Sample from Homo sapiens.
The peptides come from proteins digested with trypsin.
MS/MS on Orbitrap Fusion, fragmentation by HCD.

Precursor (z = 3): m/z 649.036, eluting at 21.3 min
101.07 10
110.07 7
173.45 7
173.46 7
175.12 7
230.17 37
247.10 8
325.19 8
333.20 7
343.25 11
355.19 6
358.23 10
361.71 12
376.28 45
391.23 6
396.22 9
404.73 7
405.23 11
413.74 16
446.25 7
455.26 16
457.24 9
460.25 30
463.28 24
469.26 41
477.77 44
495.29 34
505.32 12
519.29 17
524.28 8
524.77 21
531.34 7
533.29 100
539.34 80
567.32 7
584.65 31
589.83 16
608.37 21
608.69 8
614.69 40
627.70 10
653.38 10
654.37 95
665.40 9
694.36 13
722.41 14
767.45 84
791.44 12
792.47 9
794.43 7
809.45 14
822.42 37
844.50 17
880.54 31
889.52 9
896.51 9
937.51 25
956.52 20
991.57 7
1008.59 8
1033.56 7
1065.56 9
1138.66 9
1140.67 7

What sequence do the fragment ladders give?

For precursor m/z 649.036 and charge 3+: neutral mass 1944.086 Da.

y fragments, read from the C-terminus, starting with one water and one proton (19.018):
y1 376.28: +357.26 = K(+229.16)
y2 539.34: +163.06 = Y
y3 654.37: +115.03 = tentatively D
y4 767.45: +113.08 = L/I
y5 880.54: +113.09 = L/I
y6 1008.59: +128.05 = Q
Going from the last y ion to the whole peptide (MH+): 936.50 = a gap, not read here

The b ions, taken from the N-terminus, build up from a proton (1.007):
b1 358.23: +357.22 = Q with the terminal +229.16
b2 495.29: +137.06 = H
b3 608.37: +113.08 = L/I
b4 665.40: +57.03 = G
b5 722.41: +57.01 = G
b6 809.45: +87.04 = S
b7 937.51: +128.06 = Q
b8 1065.56: +128.05 = Q

What the steps support is (tmt)-QHLGGSQQLL[115.03]YK(tmt); they leave the rest open. L = Leu or Ile.

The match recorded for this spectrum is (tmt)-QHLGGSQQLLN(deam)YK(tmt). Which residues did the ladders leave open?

N(deam) weighs 115.027, for the gap of 115.03.
Whole peptide: calculated 1944.083 Da, measured 1944.086.

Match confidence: almost certain, 99%
Assignments: {"101.07": "immonium Q", "110.07": "immonium H", "230.17": "whole tag", "333.20": "b4++", "358.23": "b1", "361.71": "b5++", "376.28": "y1", "396.22": "b6-H2O++", "405.23": "b6++", "457.24": "int. SQQL", "460.25": "b7-H2O++", "469.26": "b7++", "495.29": "b2", "524.28": "b8-H2O++", "524.77": "b8-NH3++", "533.29": "b8++", "539.34": "y2", "589.83": "b9++", "608.37": "b3", "654.37": "y3", "665.40": "b4", "722.41": "b5", "767.45": "y4", "791.44": "b6-H2O", "809.45": "b6", "880.54": "y5", "937.51": "b7", "991.57": "y6-NH3", "1008.59": "y6", "1065.56": "b8"}